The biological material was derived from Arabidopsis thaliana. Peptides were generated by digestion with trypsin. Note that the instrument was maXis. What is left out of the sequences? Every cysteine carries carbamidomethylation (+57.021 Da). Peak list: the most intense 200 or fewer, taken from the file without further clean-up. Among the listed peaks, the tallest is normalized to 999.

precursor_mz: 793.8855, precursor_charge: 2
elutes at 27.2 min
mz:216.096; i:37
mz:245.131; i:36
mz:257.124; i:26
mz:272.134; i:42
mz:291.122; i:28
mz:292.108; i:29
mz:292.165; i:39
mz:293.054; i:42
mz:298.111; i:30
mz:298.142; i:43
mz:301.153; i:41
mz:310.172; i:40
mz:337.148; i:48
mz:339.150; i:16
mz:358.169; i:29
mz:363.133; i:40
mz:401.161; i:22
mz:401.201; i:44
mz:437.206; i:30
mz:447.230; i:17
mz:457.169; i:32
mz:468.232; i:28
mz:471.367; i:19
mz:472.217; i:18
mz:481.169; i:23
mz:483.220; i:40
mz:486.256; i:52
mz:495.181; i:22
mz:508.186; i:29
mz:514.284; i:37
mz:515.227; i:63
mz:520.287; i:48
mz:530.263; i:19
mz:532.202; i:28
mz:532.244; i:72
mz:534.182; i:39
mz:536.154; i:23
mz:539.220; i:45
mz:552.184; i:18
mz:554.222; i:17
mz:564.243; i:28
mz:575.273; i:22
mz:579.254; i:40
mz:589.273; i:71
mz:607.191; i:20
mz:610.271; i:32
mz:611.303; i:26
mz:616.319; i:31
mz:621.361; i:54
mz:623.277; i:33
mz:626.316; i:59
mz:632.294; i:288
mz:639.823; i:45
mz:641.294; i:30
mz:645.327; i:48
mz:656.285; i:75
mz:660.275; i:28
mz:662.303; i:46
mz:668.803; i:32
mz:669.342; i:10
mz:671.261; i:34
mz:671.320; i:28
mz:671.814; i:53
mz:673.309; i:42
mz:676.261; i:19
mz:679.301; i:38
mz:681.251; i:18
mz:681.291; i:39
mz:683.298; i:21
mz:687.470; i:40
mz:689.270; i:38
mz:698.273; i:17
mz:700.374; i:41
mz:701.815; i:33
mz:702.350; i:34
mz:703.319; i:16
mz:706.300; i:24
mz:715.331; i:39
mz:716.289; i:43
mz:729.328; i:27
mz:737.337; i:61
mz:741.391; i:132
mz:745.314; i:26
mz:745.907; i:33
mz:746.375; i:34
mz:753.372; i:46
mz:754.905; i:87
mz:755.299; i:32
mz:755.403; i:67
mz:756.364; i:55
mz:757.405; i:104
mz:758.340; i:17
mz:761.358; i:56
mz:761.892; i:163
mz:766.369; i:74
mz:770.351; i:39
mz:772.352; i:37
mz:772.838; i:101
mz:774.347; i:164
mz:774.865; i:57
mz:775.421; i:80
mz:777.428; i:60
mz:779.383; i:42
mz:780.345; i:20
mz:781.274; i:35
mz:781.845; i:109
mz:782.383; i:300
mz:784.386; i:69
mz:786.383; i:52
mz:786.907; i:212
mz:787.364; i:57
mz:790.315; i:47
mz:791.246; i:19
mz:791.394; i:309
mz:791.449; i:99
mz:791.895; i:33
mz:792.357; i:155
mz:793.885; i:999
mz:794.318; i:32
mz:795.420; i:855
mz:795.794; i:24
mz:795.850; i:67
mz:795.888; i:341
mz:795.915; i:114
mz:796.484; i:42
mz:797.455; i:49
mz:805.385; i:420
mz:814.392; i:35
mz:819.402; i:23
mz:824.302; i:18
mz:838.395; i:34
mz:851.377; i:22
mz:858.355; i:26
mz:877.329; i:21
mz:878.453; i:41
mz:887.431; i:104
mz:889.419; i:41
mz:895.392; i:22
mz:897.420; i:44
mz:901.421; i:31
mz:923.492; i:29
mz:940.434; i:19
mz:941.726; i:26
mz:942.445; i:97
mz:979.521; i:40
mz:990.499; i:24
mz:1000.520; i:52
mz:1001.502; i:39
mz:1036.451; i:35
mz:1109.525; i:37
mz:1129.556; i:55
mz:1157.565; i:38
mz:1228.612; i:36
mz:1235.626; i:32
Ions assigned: {"245.131": "b2", "532.244": "b5", "589.273": "y5-H2O", "645.327": "b6", "737.337": "y13++", "741.391": "y7-CH4SO", "782.383": "b7", "793.885": "p++", "805.385": "y7", "942.445": "y8", "1109.525": "b10"}
Match: LMTGELHPTEGM(ox)VR
Reliability: fairly high
Competing matches: n/a
Formula: C66H111N19O22S2
Calculated mass: 1585.7592 Da
Mass error: -1.8 ppm
Share of listed intensity explained: 23%
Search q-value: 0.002
Protein: ABC transporter F family member 1 (ABCF1, Q9FJH6)
Position in protein: 425-438
Precursor neutral mass: 1585.756 Da
Order not shown by the fragments: T3-E5, P8-E10, G11-R14